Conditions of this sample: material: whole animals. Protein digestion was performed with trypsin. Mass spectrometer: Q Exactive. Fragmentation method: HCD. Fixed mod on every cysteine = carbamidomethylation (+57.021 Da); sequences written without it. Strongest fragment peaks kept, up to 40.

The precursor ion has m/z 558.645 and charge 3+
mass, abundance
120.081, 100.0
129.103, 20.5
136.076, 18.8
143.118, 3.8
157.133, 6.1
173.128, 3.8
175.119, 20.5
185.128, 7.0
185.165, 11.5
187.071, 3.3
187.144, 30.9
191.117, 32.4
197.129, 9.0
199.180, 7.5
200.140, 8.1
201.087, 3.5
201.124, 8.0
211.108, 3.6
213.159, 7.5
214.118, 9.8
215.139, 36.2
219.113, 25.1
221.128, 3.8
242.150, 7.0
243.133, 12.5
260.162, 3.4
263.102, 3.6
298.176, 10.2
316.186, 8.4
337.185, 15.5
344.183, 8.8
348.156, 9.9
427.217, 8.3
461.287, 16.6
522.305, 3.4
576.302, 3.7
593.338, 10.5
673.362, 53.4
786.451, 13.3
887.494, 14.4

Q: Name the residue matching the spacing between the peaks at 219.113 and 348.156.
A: Gap of 129.043 observed, consistent with residue mass 129.043 for glutamate (E).

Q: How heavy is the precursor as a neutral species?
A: It is 1672.913 Da, since (m/z − 1.00728) × 3 gives that value.

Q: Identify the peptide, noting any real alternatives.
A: FAEIVNLTLPDGTKR
Certainty: almost certain
Runners-up: none

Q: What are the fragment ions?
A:
175.119,y1
461.287,y4
673.362,y6
337.185,y6 2+
786.451,y7
887.494,y8
219.113,b2
348.156,b3
191.117,a2
185.165,int. IV-CO
187.144,int. LT-CO
197.129,int. LT-H2O
201.087,int. AE
213.159,int. IV
214.118,int. VN
215.139,int. LT
243.133,int. EI
427.217,int. TLPD
120.081,immonium F